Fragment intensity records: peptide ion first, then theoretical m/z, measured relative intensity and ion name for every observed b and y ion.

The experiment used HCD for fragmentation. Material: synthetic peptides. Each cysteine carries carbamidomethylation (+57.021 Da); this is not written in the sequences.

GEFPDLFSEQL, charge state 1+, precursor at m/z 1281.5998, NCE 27
  Masse 132.102 Int. 6 "y(1)"
  Masse 187.071 Int. 25 "b(2)"
  Masse 260.160 Int. 124 "y(2)"
  Masse 334.140 Int. 169 "b(3)"
  Masse 389.203 Int. 38 "y(3)"
  Masse 431.193 Int. 34 "b(4)"
  Masse 476.235 Int. 74 "y(4)"
  Masse 546.219 Int. 68 "b(5)"
  Masse 623.304 Int. 265 "y(5)"
  Masse 659.304 Int. 766 "b(6)"
  Masse 736.388 Int. 133 "y(6)"
  Masse 806.372 Int. 949 "b(7)"
  Masse 893.404 Int. 329 "b(8)"
  Masse 948.467 Int. 1000 "y(8)"
  Masse 1022.447 Int. 384 "b(9)"
  Masse 1095.536 Int. 388 "y(9)"
  Masse 1150.505 Int. 317 "b(10)"

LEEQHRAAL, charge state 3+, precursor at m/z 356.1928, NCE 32
  Masse 132.102 Int. 290 "y(1)"
  Masse 203.139 Int. 133 "y(2)"
  Masse 243.134 Int. 83 "b(2)"
  Masse 284.172 Int. 247 "y(5) 2+"
  Masse 348.201 Int. 33 "y(6) 2+"
  Masse 397.201 Int. 74 "b(6) 2+"
  Masse 412.722 Int. 55 "y(7) 2+"
  Masse 430.277 Int. 589 "y(4)"
  Masse 468.238 Int. 297 "b(8) 2+"
  Masse 477.244 Int. 119 "y(8) 2+"
  Masse 567.336 Int. 1000 "y(5)"
  Masse 695.395 Int. 577 "y(6)"
  Masse 824.437 Int. 126 "y(7)"

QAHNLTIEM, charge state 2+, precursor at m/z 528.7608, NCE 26
  Masse 150.058 Int. 1000 "y(1)"
  Masse 200.103 Int. 10 "b(2)"
  Masse 279.101 Int. 449 "y(2)"
  Masse 282.648 Int. 11 "b(5) 2+"
  Masse 333.172 Int. 110 "b(6) 2+"
  Masse 337.162 Int. 56 "b(3)"
  Masse 389.714 Int. 92 "b(7) 2+"
  Masse 392.185 Int. 104 "y(3)"
  Masse 451.205 Int. 69 "b(4)"
  Masse 454.235 Int. 344 "b(8) 2+"
  Masse 464.731 Int. 12 "y(8) 2+"
  Masse 493.233 Int. 26 "y(4)"
  Masse 564.289 Int. 257 "b(5)"
  Masse 665.337 Int. 730 "b(6)"
  Masse 778.421 Int. 931 "b(7)"
  Masse 907.463 Int. 809 "b(8)"

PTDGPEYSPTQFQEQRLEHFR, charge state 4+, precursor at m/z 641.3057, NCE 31
  Masse 175.119 Int. 94 "y(1)"
  Masse 199.108 Int. 107 "b(2)"
  Masse 314.135 Int. 73 "b(3)"
  Masse 322.187 Int. 45 "y(2)"
  Masse 371.156 Int. 84 "b(4)"
  Masse 459.246 Int. 83 "y(3)"
  Masse 493.270 Int. 130 "y(7) 2+"
  Masse 557.791 Int. 66 "y(8) 2+"
  Masse 572.625 Int. 303 "y(13) 3+"
  Masse 597.251 Int. 475 "b(6)"
  Masse 601.636 Int. 59 "y(14) 3+"
  Masse 621.821 Int. 188 "y(9) 2+"
  Masse 695.355 Int. 487 "y(10) 2+"
  Masse 701.373 Int. 54 "y(5)"
  Masse 731.355 Int. 35 "y(17) 3+"
  Masse 759.384 Int. 400 "y(11) 2+"
  Masse 809.908 Int. 497 "y(12) 2+"
  Masse 847.347 Int. 105 "b(8)"
  Masse 858.434 Int. 1000 "y(13) 2+"
  Masse 901.950 Int. 266 "y(14) 2+"
  Masse 983.482 Int. 138 "y(15) 2+"

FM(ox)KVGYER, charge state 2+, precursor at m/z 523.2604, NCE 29
  Masse 175.119 Int. 110 "y(1)"
  Masse 295.111 Int. 161 "b(2)"
  Masse 304.162 Int. 19 "y(2)"
  Masse 376.208 Int. 199 "y(6) 2+"
  Masse 423.206 Int. 57 "b(3)"
  Masse 449.726 Int. 271 "y(7) 2+"
  Masse 467.225 Int. 19 "y(3)"
  Masse 522.274 Int. 76 "b(4)"
  Masse 524.246 Int. 623 "y(4)"
  Masse 623.315 Int. 612 "y(5)"
  Masse 751.410 Int. 1000 "y(6)"
  Masse 898.445 Int. 19 "y(7)"

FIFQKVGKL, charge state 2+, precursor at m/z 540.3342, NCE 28
  Masse 132.102 Int. 47 "y(1)"
  Masse 260.197 Int. 24 "y(2)"
  Masse 261.160 Int. 358 "b(2)"
  Masse 317.218 Int. 56 "y(3)"
  Masse 408.228 Int. 27 "b(3)"
  Masse 410.258 Int. 294 "y(7) 2+"
  Masse 416.287 Int. 51 "y(4)"
  Masse 466.800 Int. 124 "y(8) 2+"
  Masse 474.787 Int. 34 "b(8) 2+"
  Masse 536.287 Int. 12 "b(4)"
  Masse 544.382 Int. 145 "y(5)"
  Masse 664.382 Int. 16 "b(5)"
  Masse 672.440 Int. 146 "y(6)"
  Masse 763.450 Int. 42 "b(6)"
  Masse 819.509 Int. 1000 "y(7)"
  Masse 932.593 Int. 57 "y(8)"

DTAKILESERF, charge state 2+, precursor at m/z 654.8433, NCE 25
  Masse 166.086 Int. 51 "y(1)"
  Masse 217.082 Int. 61 "b(2)"
  Masse 288.119 Int. 39 "b(3)"
  Masse 322.187 Int. 96 "y(2)"
  Masse 416.214 Int. 242 "b(4)"
  Masse 451.230 Int. 52 "y(3)"
  Masse 511.287 Int. 552 "y(8) 2+"
  Masse 529.298 Int. 557 "b(5)"
  Masse 538.262 Int. 291 "y(4)"
  Masse 546.806 Int. 378 "y(9) 2+"
  Masse 572.304 Int. 288 "b(10) 2+"
  Masse 597.330 Int. 537 "y(10) 2+"
  Masse 642.382 Int. 214 "b(6)"
  Masse 667.305 Int. 444 "y(5)"
  Masse 771.425 Int. 126 "b(7)"
  Masse 780.389 Int. 1000 "y(6)"
  Masse 893.473 Int. 827 "y(7)"
  Masse 987.499 Int. 23 "b(9)"
  Masse 1021.568 Int. 109 "y(8)"
  Masse 1092.605 Int. 54 "y(9)"

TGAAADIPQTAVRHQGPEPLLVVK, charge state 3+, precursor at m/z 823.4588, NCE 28
  Masse 147.113 Int. 45 "y(1)"
  Masse 159.076 Int. 74 "b(2)"
  Masse 173.128 Int. 27 "y(3) 2+"
  Masse 230.114 Int. 150 "b(3)"
  Masse 246.181 Int. 27 "y(2)"
  Masse 301.151 Int. 104 "b(4)"
  Masse 372.188 Int. 58 "b(5)"
  Masse 487.215 Int. 151 "b(6)"
  Masse 600.299 Int. 125 "b(7)"
  Masse 759.395 Int. 34 "b(15) 2+"
  Masse 935.039 Int. 1000 "y(17) 2+"
  Masse 991.581 Int. 123 "y(18) 2+"
  Masse 1049.094 Int. 205 "y(19) 2+"
  Masse 1084.613 Int. 81 "y(20) 2+"
  Masse 1120.131 Int. 92 "y(21) 2+"

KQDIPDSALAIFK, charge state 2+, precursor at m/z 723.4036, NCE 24
  Masse 147.113 Int. 101 "y(1)"
  Masse 257.161 Int. 65 "b(2)"
  Masse 294.181 Int. 241 "y(2)"
  Masse 372.188 Int. 103 "b(3)"
  Masse 407.265 Int. 37 "y(3)"
  Masse 478.302 Int. 55 "y(4)"
  Masse 481.271 Int. 81 "y(9) 2+"
  Masse 484.756 Int. 27 "b(9) 2+"
  Masse 485.272 Int. 413 "b(4)"
  Masse 520.275 Int. 79 "b(10) 2+"
  Masse 576.817 Int. 27 "b(11) 2+"
  Masse 591.386 Int. 25 "y(5)"
  Masse 650.351 Int. 120 "b(12) 2+"
  Masse 659.356 Int. 126 "y(12) 2+"
  Masse 697.352 Int. 64 "b(6)"
  Masse 749.456 Int. 85 "y(7)"
  Masse 864.483 Int. 29 "y(8)"
  Masse 961.535 Int. 1000 "y(9)"
  Masse 968.505 Int. 62 "b(9)"
  Masse 1039.542 Int. 120 "b(10)"
  Masse 1074.619 Int. 113 "y(10)"
  Masse 1152.626 Int. 247 "b(11)"
  Masse 1189.646 Int. 335 "y(11)"
  Masse 1299.694 Int. 92 "b(12)"
  Masse 1317.705 Int. 210 "y(12)"